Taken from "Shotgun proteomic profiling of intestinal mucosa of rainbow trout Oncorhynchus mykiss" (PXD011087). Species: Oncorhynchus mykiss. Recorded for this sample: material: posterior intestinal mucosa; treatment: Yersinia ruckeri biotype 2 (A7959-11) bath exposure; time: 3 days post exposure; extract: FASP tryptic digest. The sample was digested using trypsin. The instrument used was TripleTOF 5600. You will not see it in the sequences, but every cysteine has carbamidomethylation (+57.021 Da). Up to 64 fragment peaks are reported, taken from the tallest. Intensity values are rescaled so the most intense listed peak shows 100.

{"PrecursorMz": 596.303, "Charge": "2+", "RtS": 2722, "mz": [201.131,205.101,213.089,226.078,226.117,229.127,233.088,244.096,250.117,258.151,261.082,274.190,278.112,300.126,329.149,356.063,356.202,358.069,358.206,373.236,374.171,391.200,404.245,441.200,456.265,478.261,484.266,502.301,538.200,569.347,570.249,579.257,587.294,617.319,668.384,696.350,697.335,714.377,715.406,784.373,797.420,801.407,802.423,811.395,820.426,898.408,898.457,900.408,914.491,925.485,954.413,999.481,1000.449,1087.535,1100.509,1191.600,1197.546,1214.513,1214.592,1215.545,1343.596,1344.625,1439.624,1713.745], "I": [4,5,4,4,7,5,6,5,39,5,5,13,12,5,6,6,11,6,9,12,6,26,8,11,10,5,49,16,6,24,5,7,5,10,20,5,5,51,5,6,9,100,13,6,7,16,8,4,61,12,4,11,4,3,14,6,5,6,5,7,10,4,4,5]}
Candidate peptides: {"NYLSPDVEVR": 0.99}
Share of listed intensity explained: 49%
Cleavages seen: 6 of 9
Measured neutral mass: 1190.591 Da
Matched peaks:
a2	250.117
y2	274.190
b2	278.112
b3-17	374.171
b3	391.200
internal PDVE	441.200
y4	502.301
precursor-18^2	587.294
y5	617.319
y6	714.377
y7-17	784.373
y7	801.407
b8-18	900.408
y8	914.491
b9-18	999.481
b9-17	1000.449
precursor	1191.600